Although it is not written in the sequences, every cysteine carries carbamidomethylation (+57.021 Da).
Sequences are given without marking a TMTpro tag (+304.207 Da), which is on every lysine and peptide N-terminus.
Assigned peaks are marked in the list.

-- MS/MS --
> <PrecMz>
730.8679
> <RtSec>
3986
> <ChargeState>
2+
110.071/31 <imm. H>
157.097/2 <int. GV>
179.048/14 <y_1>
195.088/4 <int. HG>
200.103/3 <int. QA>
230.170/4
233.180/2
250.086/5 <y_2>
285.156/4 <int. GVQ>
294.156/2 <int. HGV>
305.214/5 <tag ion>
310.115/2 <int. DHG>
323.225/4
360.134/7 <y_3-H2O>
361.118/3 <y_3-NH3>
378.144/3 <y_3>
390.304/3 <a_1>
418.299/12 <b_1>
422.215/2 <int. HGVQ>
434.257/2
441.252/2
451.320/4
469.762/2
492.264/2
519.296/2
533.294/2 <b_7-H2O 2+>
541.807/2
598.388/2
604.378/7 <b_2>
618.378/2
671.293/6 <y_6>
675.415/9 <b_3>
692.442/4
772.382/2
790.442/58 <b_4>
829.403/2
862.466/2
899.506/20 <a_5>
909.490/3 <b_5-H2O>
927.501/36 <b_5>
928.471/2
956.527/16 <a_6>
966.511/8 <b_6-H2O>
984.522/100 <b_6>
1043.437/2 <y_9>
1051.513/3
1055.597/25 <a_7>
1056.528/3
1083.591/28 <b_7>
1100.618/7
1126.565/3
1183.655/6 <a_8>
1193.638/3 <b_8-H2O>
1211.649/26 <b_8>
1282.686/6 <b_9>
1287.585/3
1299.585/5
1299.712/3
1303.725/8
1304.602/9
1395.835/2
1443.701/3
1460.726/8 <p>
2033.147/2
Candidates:
1. LWADHGVQAC	very strong
Precursor error: +0.7 ppm
Precursor neutral mass: 1459.721 Da
Cleavage: one end was not made by the enzyme

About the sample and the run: The sample was taken from Rattus norvegicus. Recorded for this sample: material: hippocampus; time: young adult (8 weeks old at start); tmt mix: ethanol gavage and water gavage rats; fraction: 4. The protease here was trypsin. Spectra from Q Exactive HF.